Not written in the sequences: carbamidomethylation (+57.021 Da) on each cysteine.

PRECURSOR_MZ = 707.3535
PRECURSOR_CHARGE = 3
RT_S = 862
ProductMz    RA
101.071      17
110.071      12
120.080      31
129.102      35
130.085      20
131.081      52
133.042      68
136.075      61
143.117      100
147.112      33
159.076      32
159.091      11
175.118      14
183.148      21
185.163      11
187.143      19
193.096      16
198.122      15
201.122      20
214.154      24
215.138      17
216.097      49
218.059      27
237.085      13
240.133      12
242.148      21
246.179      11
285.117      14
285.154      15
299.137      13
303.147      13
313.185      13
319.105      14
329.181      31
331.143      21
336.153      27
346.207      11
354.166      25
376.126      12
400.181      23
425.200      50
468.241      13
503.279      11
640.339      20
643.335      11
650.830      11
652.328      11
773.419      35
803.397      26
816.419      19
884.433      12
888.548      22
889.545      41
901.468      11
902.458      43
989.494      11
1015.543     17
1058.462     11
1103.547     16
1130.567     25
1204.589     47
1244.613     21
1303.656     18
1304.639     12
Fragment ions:
y1: 147.112
y2: 246.179
y4: 503.279
y5: 640.339
y6: 803.397
y7: 902.458
y8: 989.494
y9: 1103.547
y10: 1204.589
y11: 1303.656
y11 2+: 652.328
y14 2+: 816.419
y16 2+: 901.468
b2: 159.076
b3: 319.105
b4: 376.126
y1-H2O: 129.102
y1-NH3: 130.085
a2: 131.081
ISQ internal: 329.181
CGI internal: 331.143
immonium Q: 101.071
immonium H: 110.071
immonium C(cam): 133.042
immonium Y: 136.075
Peptide call: SACGISQLVTNSVYHQEVK, 99%
Modifications: only the fixed ones; Formula: C90H146N26O31S; Precursor mass error: +0.9 ppm; Source protein: Uncharacterized protein (DDB_G0290371, Q54G71); Measured neutral mass: 2119.039 Da; Order taken from the database: S1-A2, S6-L8, Q16-E17

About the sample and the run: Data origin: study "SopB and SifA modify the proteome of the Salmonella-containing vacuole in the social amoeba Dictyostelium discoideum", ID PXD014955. Species listed for the study: Dictyostelium discoideum and Salmonella enterica subsp. enterica serovar Typhimurium str. 14028S. Experimental condition: fraction: gel slice 6. Proteolytic enzyme: trypsin. Which instrument and fragmentation? Q Exactive and HCD.